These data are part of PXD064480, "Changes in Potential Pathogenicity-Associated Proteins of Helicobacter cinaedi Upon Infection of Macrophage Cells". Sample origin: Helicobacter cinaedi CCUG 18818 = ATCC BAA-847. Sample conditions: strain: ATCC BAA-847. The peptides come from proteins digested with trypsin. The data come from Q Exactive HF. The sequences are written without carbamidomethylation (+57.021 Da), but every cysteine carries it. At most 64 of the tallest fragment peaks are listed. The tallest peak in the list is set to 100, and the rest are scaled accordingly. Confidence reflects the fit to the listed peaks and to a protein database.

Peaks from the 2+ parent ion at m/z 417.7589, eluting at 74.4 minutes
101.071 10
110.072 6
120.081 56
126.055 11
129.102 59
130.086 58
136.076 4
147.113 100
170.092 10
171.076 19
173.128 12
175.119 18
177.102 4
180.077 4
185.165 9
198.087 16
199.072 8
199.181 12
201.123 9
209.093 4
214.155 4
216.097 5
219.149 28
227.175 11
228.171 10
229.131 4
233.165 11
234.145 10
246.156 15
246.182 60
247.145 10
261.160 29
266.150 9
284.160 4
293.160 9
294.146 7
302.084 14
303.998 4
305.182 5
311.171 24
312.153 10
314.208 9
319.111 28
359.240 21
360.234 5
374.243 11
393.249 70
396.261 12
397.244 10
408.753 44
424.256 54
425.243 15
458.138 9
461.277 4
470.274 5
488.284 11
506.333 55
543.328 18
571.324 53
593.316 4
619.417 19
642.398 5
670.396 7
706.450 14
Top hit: QSLLFVK
Reliability: 99%
Modifications: none
Molecular formula: C40H67N9O10
Calculated mass: 833.5011 Da
Precursor error: +2.6 ppm
Intensity explained: 75%
Cleavages seen: 6 of 6
Protein: Nudix-type nucleoside diphosphatase, YffH/AdpP family (HCBAA847_1974, A0AAI8QHM8)
Residues: 54-60
Organism: Helicobacter cinaedi
Neutral mass: 833.503 Da
Fragment annotation: 147.113 [y_1], 393.249 [y_3], 246.182 [y_2], 129.102 [y_1-H2O], 130.086 [y_1-NH3], 120.081 [Imm-F], 506.333 [y_4], 424.256 [b_4-H2O], 571.324 [b_5-H2O], 408.753 [p-H2O++], 261.160 [int. LF], 219.149 [int. FV-CO], 311.171 [b_3-H2O], 619.417 [y_5], 198.087 [b_2-H2O], 425.243 [b_4-NH3], 706.450 [y_6], 173.128 [int. SL-CO], 199.181 [int. LL-CO], 233.165 [int. LF-CO], 374.243 [int. LLF], 227.175 [int. LL], 247.145 [int. FV], 228.171 [y_2-H2O], 101.071 [a_1], 312.153 [b_3-NH3], 201.123 [int. SL], 314.208 [int. SLL], 199.072 [b_2-NH3], 670.396 [b_6-H2O], 216.097 [b_2], 461.277 [int. SLLF]